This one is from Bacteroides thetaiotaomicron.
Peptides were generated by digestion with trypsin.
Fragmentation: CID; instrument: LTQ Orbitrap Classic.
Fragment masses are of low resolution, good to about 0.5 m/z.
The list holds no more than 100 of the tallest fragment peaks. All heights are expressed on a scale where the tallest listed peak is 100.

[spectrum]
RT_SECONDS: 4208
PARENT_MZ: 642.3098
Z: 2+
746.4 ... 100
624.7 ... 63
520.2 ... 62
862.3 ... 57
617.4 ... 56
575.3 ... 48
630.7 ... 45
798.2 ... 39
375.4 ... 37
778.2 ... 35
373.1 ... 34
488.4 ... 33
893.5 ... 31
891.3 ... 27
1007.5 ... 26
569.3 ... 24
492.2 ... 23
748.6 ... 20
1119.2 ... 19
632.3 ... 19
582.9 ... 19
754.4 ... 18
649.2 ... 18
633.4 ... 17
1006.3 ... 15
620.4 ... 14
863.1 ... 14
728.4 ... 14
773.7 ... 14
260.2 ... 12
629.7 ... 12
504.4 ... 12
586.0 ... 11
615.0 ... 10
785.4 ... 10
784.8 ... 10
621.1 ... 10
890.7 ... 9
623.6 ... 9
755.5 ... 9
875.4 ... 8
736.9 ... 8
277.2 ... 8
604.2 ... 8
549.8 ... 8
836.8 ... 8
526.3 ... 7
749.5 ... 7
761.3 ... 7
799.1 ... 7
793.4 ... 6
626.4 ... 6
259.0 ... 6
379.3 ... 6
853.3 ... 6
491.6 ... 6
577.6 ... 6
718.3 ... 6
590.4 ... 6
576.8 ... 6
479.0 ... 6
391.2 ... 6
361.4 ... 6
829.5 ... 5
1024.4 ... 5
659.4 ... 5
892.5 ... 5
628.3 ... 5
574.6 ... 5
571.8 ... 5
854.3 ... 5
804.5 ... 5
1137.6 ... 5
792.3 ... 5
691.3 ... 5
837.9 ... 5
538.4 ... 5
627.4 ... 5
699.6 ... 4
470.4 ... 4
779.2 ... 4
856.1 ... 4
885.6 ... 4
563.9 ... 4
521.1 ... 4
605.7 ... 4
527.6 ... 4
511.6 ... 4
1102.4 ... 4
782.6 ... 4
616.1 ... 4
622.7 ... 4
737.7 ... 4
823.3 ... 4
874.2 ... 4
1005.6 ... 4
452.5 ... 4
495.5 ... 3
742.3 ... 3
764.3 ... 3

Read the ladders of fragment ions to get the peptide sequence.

Taking the precursor at m/z 642.3098 with its charge of 2+, we get a neutral mass of 1282.605 Da.

From the C-terminus, the y series, with water plus one proton (19.018) as its origin:
y2 260.2: +241.2 = tentatively K/Q + L/I, order unknown
y3 375.4: +115.2 = D
y4 488.4: +113.0 = L/I
y5 617.4: +129.0 = E
y6 746.4: +129.0 = E
y7 893.5: +147.1 = F
Step from the final y ion to the whole peptide (MH+): 390.1 = a gap, not read here

b series read N-terminus first; origin at a proton (1.007):
b2 277.2: +276.2 = tentatively E + F, or E + M(+15.99), or L/I + Y, order unknown
b3 391.2: +114.0 = N
b4 538.4: +147.2 = F
b? 1024.4: +486.0 = a gap, not read here
Remainder from the last b ion to MH+ minus water: 241.2 = tentatively K/Q + L/I, order unknown

These steps get as far as [gap 276.2]NFEELD[gap 241.2], leaving the gaps open. L = Leu or Ile.

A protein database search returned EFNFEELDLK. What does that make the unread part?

276.2: EF, 276.111 by calculation
241.2: LK, 241.179 by calculation
The peptide's calculated mass is 1282.608 Da.

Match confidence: 0.99
Interpreted peaks:
260.2,y2 +LK
375.4,y3 +D
488.4,y4 +L
617.4,y5 +E
746.4,y6 +E
893.5,y7 +F
504.4,y8²⁺ +N
277.2,b2 +EF
391.2,b3 +N
538.4,b4 +F
1024.4,b8
470.4,y4-H2O
728.4,y6-H2O
373.1,b3-H2O
1007.5,y8 or b8-NH3